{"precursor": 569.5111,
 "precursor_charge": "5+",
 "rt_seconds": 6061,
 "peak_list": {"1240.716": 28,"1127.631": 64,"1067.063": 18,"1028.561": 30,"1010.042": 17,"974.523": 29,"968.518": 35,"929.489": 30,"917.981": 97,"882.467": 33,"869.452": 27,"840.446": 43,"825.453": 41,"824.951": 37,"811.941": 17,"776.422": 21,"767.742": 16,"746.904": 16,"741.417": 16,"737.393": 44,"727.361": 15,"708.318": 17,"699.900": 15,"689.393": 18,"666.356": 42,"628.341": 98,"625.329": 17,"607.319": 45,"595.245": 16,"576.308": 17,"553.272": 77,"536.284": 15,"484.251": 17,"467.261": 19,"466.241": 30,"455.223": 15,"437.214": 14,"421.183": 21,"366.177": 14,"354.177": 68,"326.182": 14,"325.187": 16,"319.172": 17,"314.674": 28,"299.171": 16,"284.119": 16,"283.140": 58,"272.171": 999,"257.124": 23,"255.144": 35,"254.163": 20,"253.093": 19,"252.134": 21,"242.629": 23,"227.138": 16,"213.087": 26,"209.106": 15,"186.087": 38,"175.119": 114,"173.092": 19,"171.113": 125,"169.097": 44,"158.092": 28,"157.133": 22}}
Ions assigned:
- y1-NH3+, 158.092
- internal PA, 169.097
- b2+, 171.113
- internal AT, 173.092
- y1+, 175.119
- internal AN, 186.087
- internal PD, 213.087
- y4++, 242.629
- internal DH, 253.093
- y2-H2O+, 254.163
- y2-NH3+, 255.144
- internal ANA, 257.124
- y2+, 272.171
- internal PAN, 283.140
- internal NAI, 299.171
- internal PANA, 354.177
- internal DHI, 366.177
- internal HAPD, 421.183
- y4-H2O+, 466.241
- internal PANAI, 467.261
- y4+, 484.251
- b6-H2O+, 536.284
- b7-H2O+, 607.319
- b7+, 625.329
- y13++, 699.900
- b20-H2O++, 968.518
Interpretation: VATPANAIADGVDHIVVGRPVVHAPDPR
ID confidence: 0.60
Competing matches: something unlisted, probability 0.40
Observed mass: 2842.519 Da

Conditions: Species in the dataset: Alteromonas macleodii and Ruegeria pomeroyi DSS-3. Proteolytic enzyme: trypsin. Instrument used: Orbitrap Fusion.